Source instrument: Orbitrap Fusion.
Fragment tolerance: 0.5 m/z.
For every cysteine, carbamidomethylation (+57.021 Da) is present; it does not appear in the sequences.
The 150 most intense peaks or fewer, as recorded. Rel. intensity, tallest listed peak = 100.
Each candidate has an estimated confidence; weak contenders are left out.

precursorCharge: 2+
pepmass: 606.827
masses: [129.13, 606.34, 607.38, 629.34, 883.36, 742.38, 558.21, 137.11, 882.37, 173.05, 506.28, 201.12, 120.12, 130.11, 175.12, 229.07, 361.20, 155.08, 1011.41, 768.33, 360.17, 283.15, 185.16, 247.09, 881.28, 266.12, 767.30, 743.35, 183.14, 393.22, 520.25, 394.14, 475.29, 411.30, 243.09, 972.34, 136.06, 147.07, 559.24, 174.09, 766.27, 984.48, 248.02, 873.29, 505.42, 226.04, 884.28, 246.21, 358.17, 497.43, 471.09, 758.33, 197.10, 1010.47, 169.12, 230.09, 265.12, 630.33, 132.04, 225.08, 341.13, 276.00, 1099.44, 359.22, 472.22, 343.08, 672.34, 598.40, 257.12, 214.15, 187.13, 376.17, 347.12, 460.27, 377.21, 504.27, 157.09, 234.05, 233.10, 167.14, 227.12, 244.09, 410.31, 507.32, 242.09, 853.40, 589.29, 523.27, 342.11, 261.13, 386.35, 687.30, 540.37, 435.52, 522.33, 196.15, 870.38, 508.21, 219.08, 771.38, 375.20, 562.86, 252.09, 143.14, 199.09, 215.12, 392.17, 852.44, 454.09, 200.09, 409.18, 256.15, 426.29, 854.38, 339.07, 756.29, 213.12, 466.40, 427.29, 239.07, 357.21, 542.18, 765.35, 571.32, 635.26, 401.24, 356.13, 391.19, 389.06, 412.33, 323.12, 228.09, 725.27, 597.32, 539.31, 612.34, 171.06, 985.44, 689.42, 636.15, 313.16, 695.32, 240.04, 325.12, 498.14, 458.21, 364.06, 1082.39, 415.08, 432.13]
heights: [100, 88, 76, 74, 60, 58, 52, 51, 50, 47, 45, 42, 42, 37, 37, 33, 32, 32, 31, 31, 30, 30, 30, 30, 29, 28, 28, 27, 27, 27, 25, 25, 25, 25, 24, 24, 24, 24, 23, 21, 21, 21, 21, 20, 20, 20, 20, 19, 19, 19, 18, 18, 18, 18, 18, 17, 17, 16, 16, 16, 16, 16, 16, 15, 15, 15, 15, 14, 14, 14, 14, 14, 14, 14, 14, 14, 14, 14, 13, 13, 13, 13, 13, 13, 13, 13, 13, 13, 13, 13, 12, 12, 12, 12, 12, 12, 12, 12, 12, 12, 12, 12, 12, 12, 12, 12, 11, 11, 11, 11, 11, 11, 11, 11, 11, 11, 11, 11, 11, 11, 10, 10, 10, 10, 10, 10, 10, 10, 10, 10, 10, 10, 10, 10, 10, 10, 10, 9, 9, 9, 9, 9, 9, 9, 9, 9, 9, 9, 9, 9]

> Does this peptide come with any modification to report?
Yes, the peptide carries a heavy SILAC label on K10.

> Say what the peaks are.
155.08 y1
283.15 y2
411.30 y3
558.21 y4
629.34 y5
742.38 y6
870.38 y7
984.48 y8
1099.44 y9
229.07 b2
343.08 b3
471.09 b4
137.11 y1-H2O
265.12 y2-H2O
266.12 y2-NH3
393.22 y3-H2O
325.12 b3-H2O
454.09 b4-NH3
201.12 a2
120.12 imm. F
412.33 y3 isotope
559.24 y4 isotope
630.33 y5 isotope
743.35 y6 isotope
985.44 y8 isotope

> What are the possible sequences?
LDNQLAFQQK(+8)
Confidence: 99%

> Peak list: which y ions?
y1, y2, y3, y4, y5, y6, y7, y8 and y9.

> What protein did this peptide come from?
Progesterone-induced-blocking factor 1 (PIBF1, Q8WXW3), residues 106 to 115.

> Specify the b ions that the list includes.
b2, b3 and b4.